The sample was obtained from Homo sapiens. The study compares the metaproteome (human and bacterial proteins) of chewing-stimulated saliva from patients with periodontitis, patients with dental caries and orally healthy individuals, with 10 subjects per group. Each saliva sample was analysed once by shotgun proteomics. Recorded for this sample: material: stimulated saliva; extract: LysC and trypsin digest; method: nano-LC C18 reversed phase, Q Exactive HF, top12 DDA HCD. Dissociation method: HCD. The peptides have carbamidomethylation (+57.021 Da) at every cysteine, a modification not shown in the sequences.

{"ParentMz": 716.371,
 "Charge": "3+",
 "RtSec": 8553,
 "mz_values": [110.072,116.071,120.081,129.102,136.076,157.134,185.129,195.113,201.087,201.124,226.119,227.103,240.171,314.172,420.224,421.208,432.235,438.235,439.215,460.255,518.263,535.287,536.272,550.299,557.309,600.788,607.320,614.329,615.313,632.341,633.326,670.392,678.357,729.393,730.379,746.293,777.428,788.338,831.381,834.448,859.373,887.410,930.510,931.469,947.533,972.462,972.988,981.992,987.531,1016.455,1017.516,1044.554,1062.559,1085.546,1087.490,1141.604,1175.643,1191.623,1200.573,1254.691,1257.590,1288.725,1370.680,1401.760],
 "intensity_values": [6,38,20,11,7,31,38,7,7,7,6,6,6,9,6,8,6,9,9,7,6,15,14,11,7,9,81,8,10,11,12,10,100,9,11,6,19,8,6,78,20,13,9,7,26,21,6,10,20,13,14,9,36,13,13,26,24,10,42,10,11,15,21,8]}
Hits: {"IAEYMNHLIDIGVAGFRLD": "uncertain", "IAEYMNHLIDIGVAGFRID": "uncertain"}
The sequence fits with Ile and with Leu.
Identified fragments (best match): 110.072 -> immonium H | 120.081 -> immonium F | 136.076 -> immonium Y | 157.134 -> a2 | 185.129 -> b2 | 201.087 -> int. AE | 314.172 -> b3 | 432.235 -> int. AGFR | 550.299 -> y4 | 600.788 -> b10++ | 607.320 -> y5 | 678.357 -> y6 | 777.428 -> y7 | 831.381 -> a7 | 834.448 -> y8 | 859.373 -> b7 | 930.510 -> y9-NH3 | 947.533 -> y9 | 972.462 -> b8 | 972.988 -> y17-H2O++ | 981.992 -> y17++ | 1017.516 -> y18++ | 1044.554 -> y10-H2O | 1062.559 -> y10 | 1085.546 -> b9 | 1175.643 -> y11 | 1200.573 -> b10 | 1288.725 -> y12 | 1370.680 -> b12